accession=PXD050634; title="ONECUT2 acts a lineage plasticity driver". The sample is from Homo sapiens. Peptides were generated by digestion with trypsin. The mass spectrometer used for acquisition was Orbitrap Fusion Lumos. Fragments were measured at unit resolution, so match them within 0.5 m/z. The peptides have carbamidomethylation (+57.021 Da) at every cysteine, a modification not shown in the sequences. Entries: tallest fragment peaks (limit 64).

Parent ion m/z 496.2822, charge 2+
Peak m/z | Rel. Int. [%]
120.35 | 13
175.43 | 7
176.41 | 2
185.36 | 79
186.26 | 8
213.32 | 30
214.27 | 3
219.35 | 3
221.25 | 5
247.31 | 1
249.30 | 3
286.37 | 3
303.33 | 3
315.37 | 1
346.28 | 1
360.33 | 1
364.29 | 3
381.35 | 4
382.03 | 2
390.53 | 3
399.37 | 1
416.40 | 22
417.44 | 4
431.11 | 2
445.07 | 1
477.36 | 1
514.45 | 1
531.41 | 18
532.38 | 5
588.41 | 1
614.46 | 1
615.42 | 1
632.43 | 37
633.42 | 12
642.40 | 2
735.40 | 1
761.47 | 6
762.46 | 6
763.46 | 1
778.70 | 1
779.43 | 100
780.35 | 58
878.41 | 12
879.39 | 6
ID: LVFTDLQR
Assignment confidence: near certain, 99%
Modifications: none
Precursor error: +0.0 ppm
Matched intensity: 89%
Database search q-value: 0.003
Residues whose order the peaks leave open: none
Explained peaks: F immonium (120.35) | y1+ (175.43) | a2+ (185.36) | b2+ (213.32) | y2-NH3+ (286.37) | y2+ (303.33) | b3+ (360.33) | y6-H2O++ (381.35) | y6++ (390.53) | y3+ (416.40) | y3+ 13C (417.44) | y4+ (531.41) | y4+ 13C (532.38) | y5-H2O+ (614.46) | y5+ (632.43) | y5+ 13C (633.42) | y6-H2O+ (761.47) | y6+ (779.43) | y6+ 13C (780.35) | y7+ (878.41) | y7+ 13C (879.39)